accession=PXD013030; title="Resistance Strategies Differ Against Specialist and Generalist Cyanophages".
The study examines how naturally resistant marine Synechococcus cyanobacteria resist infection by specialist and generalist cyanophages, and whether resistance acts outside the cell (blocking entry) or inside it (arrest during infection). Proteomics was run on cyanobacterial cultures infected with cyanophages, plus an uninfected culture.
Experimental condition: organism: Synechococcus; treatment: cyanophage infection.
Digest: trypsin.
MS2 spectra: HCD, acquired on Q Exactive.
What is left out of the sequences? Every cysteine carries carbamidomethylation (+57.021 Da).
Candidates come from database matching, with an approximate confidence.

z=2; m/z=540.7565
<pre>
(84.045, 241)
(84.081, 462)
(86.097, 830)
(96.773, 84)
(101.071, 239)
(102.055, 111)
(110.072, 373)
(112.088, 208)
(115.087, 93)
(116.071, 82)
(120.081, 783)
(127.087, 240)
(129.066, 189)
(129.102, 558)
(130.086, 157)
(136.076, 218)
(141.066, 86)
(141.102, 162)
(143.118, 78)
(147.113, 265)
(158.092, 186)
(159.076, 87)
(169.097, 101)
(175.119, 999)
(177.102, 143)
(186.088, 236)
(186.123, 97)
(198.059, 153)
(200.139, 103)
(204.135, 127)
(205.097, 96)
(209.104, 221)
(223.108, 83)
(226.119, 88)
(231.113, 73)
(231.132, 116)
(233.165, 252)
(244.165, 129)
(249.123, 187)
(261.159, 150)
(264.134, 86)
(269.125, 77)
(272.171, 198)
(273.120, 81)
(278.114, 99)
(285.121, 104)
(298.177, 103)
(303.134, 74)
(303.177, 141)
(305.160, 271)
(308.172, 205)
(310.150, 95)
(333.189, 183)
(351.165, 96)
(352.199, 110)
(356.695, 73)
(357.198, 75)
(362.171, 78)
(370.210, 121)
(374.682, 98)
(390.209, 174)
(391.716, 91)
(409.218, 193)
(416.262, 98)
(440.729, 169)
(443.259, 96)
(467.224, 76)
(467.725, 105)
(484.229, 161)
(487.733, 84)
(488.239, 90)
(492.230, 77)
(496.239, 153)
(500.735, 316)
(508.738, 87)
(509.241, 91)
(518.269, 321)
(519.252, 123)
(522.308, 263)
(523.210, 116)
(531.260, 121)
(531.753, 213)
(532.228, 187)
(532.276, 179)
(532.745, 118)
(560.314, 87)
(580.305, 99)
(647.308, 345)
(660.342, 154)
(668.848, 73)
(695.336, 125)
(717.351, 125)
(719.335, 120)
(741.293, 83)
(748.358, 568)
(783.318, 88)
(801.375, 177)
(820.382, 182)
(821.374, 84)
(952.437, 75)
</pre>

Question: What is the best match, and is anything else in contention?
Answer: AGGFTEQSQR, probability 99%

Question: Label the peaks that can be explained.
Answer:
84.045,imm E-H2O
101.071,a2+
102.055,imm E
112.088,imm R-NH3
120.081,imm F
129.066,b2+
158.092,a3+
175.119,y1+
186.088,b3+
303.177,y2+
374.682,y6++
390.209,y3+
467.725,y8-H2O++
518.269,y4+
531.753,parent-H2O++
647.308,y5+
748.358,y6+

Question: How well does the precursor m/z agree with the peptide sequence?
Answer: The deviation from the calculated m/z of 540.7571 is -1.1 ppm.